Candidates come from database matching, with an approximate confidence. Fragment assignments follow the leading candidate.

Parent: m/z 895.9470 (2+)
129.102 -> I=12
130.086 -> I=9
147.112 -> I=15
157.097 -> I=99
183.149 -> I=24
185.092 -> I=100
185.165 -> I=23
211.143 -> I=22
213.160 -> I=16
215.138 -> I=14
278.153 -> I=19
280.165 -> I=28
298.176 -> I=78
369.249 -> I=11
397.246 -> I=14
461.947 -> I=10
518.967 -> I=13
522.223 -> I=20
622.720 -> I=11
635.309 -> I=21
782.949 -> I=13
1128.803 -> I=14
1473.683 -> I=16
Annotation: 147.112 (y1 +K), 278.153 (y2 +M), 522.223 (y4 +DE), 635.309 (y5 +I), 185.092 (b2 +SP), 298.176 (b3 +I), 397.246 (b4 +V), 129.102 (y1-H2O), 130.086 (y1-NH3), 280.165 (b3-H2O), 157.097 (a2), 369.249 (a4), 183.149 (PI-CO internal), 185.165 (IV-CO internal), 211.143 (PI internal), 213.160 (IV internal)
Candidate peptides:
1. SPIVLESTGTGNIDEMK 90%
PTMs: none
Formula: C75H127N19O29S
Calculated monoisotopic mass: 1789.8768 Da
Error: +1.5 ppm
Protein match: Coactosin-like protein (MGAL_10B065648, A0A8B6FSW2)
Protein positions: 217-233
Taxon: Mytilus galloprovincialis
Residues the ladder does not order: S1-P2, L5-N12, D14-E15

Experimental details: Species of origin: Mytilus galloprovincialis. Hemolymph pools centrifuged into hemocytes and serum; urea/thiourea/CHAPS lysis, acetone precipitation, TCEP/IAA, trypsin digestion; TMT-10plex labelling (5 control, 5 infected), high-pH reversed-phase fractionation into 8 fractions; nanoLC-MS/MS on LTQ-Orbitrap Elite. Sample details: run type: fraction series; material: hemocytes; tmt mix: 5 control and 5 Vibrio splendidus infected pools; fraction: high pH fraction 1. enzyme=trypsin. Spectrometer: LTQ Orbitrap Elite.